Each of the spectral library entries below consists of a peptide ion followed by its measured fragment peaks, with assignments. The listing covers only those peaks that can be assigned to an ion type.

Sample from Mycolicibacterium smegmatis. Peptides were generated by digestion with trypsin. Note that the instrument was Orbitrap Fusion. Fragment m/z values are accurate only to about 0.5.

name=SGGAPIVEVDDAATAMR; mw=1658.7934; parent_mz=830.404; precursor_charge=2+
Peak m/z|rel_int (%)|annotation
175.12|26|y(1)
202.06|48|b(3)
245.17|19|a(4)
273.16|17|b(4)
370.12|16|b(5)
455.24|18|a(6)
483.21|15|b(6)
549.24|13|y(5)
620.25|36|y(6)
850.44|38|y(8)
949.50|44|y(9)
950.53|14|y(9) 13C
1078.51|71|y(10)
1079.57|12|y(10) 13C
1177.57|100|y(11)
1178.66|27|y(11) 13C
1387.65|24|y(13)
//
Certainty: confident, 99%

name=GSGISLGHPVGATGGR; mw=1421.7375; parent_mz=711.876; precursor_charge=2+
Peak m/z|rel_int (%)|annotation
175.10|9|y(1)
184.05|7|b(3)-H2O
271.11|4|y(3)-H2O
287.13|9|a(4)
289.19|7|y(3)
384.11|6|b(5)-H2O
390.32|6|y(4)
402.27|5|b(5)
426.43|8|y(9)^2
461.44|4|y(5)
518.35|17|y(6)
617.44|5|y(7)
640.03|5|y(14)^2
681.33|13|a(8)
702.90|11|p-H2O^2
709.43|15|b(8)
714.42|100|y(8)
715.43|18|y(8) 13C
851.41|7|y(9)
908.52|38|y(10)
909.51|8|y(10) 13C
1021.58|12|y(11)
1108.66|26|y(12)
1109.59|6|y(12) 13C
//
Certainty: confident, 99%

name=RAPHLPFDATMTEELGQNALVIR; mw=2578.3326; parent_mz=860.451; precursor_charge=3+
Peak m/z|rel_int (%)|annotation
129.19|17|a(1)
175.08|52|y(1)
200.19|33|a(2)
228.23|22|b(2)
288.31|37|y(2)
387.30|22|y(3)
462.32|24|b(4)
467.85|36|b(8)^2
503.29|31|b(9)^2
553.71|34|b(10)^2
571.33|18|y(5)
575.33|86|b(5)
576.40|21|b(5) 13C
685.50|36|y(6)
725.38|22|b(13)-H2O^2
734.38|21|b(13)^2
799.10|27|b(14)^2
813.51|19|y(7)
870.58|100|y(8)
871.55|28|y(8) 13C
934.58|18|b(8)
983.67|57|y(9)
1040.73|19|b(19)^2
1112.60|23|y(10)
1342.70|17|y(12)
//
Certainty: confident, 99%

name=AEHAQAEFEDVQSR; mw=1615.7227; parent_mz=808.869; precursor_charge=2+
Peak m/z|rel_int (%)|annotation
175.10|37|y(1)
320.24|29|b(3)-H2O
338.14|100|b(3)
381.24|21|a(4)
409.26|33|b(4)
489.35|44|y(4)
537.25|17|b(5)
604.39|31|y(5)
608.49|24|b(6)
709.08|53|y(12)^2
773.35|17|y(13)^2
880.47|26|y(7)
1009.51|28|y(8)
1080.65|47|y(9)
1081.54|26|y(9) 13C
1191.59|21|y(10)-NH3
1208.58|35|y(10)
1279.59|31|y(11)
1280.57|22|y(11) 13C
//
Certainty: confident, 99%